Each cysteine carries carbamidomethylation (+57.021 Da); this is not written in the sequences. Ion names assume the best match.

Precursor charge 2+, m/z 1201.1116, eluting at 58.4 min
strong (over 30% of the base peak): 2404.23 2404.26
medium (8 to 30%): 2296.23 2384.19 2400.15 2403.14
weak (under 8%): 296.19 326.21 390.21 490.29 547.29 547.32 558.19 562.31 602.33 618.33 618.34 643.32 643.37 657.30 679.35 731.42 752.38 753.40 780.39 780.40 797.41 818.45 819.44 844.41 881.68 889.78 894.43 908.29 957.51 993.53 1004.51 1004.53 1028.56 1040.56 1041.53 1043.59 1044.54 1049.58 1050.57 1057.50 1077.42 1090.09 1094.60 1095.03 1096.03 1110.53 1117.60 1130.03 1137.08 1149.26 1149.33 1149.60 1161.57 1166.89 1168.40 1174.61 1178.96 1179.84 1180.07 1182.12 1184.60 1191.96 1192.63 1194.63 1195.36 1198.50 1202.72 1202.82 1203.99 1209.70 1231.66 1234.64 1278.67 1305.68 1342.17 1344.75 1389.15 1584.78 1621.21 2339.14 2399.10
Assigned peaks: 490.29 y4 | 547.29 y5 +G | 618.34 y6 +A | 731.42 y7 +I | 818.45 y8 +S | 1004.51 y10 +GE | 1117.60 y11 +L | 1174.61 y12 +G | 1231.66 y13 +G | 1344.75 y14 +L | 1095.03 y21(2+) | 780.39 b7 | 894.43 b8 +N | 1057.50 b9 +Y | 296.19 b3-18
Proposed peptides:
1. IVTAEEHNYLGGLGESIAGMLAR, 0.90
Modifications: none
Molecular formula: C104H169N29O34S
Calculated monoisotopic mass: 2400.2107 Da
Matched intensity: 10%
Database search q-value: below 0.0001
Species: Chryseobacterium nematophagum
Precursor neutral mass: 2400.209 Da
Order not shown by the fragments: I1-V2, T3-H7, G14-E15, M20-R23

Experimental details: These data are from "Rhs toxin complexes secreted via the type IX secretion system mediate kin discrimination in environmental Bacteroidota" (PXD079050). Material from Chryseobacterium nematophagum was analysed. The sample: material: culture supernatant (secreted proteins); time: overnight culture; extract: TCA precipitation. Cleavage enzyme: trypsin. Spectra from timsTOF HT.